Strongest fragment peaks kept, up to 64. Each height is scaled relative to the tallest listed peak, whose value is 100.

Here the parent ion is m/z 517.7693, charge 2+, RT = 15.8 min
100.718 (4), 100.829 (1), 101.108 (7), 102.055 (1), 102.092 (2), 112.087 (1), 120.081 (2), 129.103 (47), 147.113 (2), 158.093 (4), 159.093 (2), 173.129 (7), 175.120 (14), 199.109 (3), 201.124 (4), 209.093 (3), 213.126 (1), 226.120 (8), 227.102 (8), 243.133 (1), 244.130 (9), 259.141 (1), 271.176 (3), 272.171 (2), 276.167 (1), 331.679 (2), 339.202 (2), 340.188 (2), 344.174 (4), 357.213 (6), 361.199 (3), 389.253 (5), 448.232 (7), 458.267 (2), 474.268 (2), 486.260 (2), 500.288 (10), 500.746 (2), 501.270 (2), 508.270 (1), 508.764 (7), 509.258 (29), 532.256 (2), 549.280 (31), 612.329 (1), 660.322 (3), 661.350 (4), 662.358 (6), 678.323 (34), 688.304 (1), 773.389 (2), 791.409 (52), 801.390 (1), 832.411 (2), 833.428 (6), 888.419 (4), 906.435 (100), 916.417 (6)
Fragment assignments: y7 (906.44); y6 (791.41); y5 (678.32); y4 (549.28); prec-NH3²⁺ (509.26); y1 (175.12); b2 (244.13); b2-NH3 (227.10); b2-H2O (226.12); y3 (448.23); prec-H2O²⁺ (508.76); a1 (101.11); b3 (357.21); y7-H2O (888.42); y2-NH3 (344.17); y1-NH3 (158.09); y2 (361.20); immonium W (159.09); b3-NH3 (340.19); b3-H2O (339.20); y4-NH3 (532.26); b4 (486.26); internal-LE (243.13); immonium R-NH3 (112.09); immonium E (102.06)
Rank 1: KDLETSWR [high, 99%]
Precursor error: +4.6 ppm
Residues the ladder does not order: none

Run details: Species of origin: Desulfofundulus sp. TPOSR. Recorded for this sample: strain: TPOSR (DSM 110707); genome: GCF_011393055.1; material: cells; treatment: lactate (20 mM) as electron donor; time: mid-exponential phase. The digesting enzyme was trypsin. Fragmentation was carried out by HCD, with Orbitrap Exploris 480 as the instrument.